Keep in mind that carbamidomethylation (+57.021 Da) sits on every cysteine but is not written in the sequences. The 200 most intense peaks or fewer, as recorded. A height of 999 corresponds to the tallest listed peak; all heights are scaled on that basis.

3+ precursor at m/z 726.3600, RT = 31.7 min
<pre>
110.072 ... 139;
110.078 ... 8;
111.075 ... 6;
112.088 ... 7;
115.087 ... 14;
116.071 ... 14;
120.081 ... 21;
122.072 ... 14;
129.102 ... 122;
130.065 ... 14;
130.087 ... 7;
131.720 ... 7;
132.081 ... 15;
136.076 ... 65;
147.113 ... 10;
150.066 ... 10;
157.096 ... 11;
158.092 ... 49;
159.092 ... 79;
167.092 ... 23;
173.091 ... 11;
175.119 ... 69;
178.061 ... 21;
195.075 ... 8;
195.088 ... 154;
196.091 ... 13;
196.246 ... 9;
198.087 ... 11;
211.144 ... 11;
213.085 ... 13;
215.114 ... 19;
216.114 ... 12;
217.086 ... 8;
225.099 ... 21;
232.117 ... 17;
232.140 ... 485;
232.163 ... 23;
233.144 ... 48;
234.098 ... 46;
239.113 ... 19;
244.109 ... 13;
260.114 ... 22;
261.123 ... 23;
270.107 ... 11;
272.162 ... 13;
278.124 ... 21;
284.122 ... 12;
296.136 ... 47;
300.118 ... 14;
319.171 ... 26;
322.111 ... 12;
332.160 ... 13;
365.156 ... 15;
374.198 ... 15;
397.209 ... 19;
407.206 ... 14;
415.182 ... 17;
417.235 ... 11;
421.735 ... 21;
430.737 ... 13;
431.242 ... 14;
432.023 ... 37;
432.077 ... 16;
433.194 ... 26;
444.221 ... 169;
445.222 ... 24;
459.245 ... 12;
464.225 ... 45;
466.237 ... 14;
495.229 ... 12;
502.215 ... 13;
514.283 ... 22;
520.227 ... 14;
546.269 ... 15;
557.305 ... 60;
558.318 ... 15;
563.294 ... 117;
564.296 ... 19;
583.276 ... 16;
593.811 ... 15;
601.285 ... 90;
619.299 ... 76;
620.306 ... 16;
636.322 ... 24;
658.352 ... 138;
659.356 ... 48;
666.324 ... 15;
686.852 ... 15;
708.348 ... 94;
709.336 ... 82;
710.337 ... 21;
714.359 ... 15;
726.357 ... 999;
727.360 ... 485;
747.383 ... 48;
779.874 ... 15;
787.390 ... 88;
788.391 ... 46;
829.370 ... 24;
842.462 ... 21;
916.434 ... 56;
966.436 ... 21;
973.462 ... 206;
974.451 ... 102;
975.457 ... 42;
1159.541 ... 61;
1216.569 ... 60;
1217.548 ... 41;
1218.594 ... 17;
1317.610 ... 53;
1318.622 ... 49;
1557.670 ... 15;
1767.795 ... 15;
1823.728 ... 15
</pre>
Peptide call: HGTHSVKITGWGEETLPDGR - secure, 99%
Formula: C94H145N29O31 | Share of listed intensity explained: 47% | Cleavages seen: 17 of 19 | From protein: Tubulointerstitial nephritis antigen-like (TINAGL1, Q9GZM7) | Residues: 397-416 | Neutral mass: 2176.058 Da | Order taken from the database: H1-G2, P17-D18
Peak annotations:
110.072  Imm-H
111.075  Imm-H isotope
112.088  Imm-R-NH3
158.092  y1-NH3
159.092  Imm-W
167.092  a2
175.119  y1
195.088  b2
196.091  b2 isotope
211.144  int(LP)
213.085  int(PD)
215.114  y2-NH3
216.114  int(GW-CO)
225.099  int(HS)
232.140  y2
233.144  y2 isotope
239.113  int(TH)
244.109  int(GW)
270.107  int(PDG)
272.162  int(ITG)
278.124  b3-H2O
296.136  b3
374.198  b7²⁺
415.182  b4-H2O
421.735  b8-H2O²⁺
430.737  b8²⁺
431.242  b8²⁺ isotope
433.194  b4
444.221  y4
445.222  y4 isotope
502.215  b5-H2O
520.227  b5
557.305  y5
593.811  b11-H2O²⁺
601.285  b6-H2O
619.299  b6
620.306  b6 isotope
658.352  y6
659.356  y6 isotope
686.852  b13-H2O²⁺
747.383  b7
787.390  y7
788.391  y7 isotope
842.462  b8-H2O
916.434  y8
973.462  y9
1159.541  y10
1216.569  y11
1317.610  y12
1318.622  y12 isotope

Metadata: In terms of species, the sample is from Homo sapiens. Enzymatic digestion was performed using trypsin. Fragmented using HCD.